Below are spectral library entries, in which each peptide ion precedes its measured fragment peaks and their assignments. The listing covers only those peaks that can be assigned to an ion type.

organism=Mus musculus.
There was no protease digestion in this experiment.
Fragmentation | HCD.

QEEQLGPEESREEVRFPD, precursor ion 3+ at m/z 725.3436
101.072 18 a1
102.056 20 imm E
120.081 39 imm F
199.108 6 int(PE-28)
213.088 11 y2-18
227.103 6 int(PE)
230.114 13 a2
231.098 9 y2
240.099 20 b2-18
241.083 25 b2-17
258.109 28 b2
369.142 9 b3-18
370.126 13 b3-17
387.152 15 b3
497.201 5 b4-18
498.185 16 b4-17
567.782 11 y9^2
632.304 6 y10^2
633.338 6 y5
719.337 70 precursor-18^3
745.352 26 y12^2
773.863 100 y13^2
830.405 34 y14^2
885.922 7 y15-17^2
894.434 9 y15^2
958.956 21 y16^2
Posterior probability: 99%

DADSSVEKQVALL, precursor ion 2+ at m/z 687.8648
101.072 54 imm Q
102.056 100 imm E
132.102 60 y1
159.077 80 a2
187.072 80 b2
245.187 97 y2
302.099 43 b3
480.719 35 b9^2
557.222 22 b6-18
960.430 54 b9
1059.497 34 b10
1130.536 64 b11
Posterior probability: 99%

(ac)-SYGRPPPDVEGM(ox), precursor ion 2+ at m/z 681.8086
102.056 30 a1
130.050 17 b1
136.076 45 imm Y
159.077 58 y2-64
166.054 83 y1
223.075 100 y2
334.108 26 y3-18
478.243 10 a4
506.238 92 b4
793.375 15 y8-64
857.373 31 y8
912.423 63 b8
1011.492 27 b9
1112.540 18 a10
1140.535 53 b10
1197.557 19 b11
Posterior probability: 99%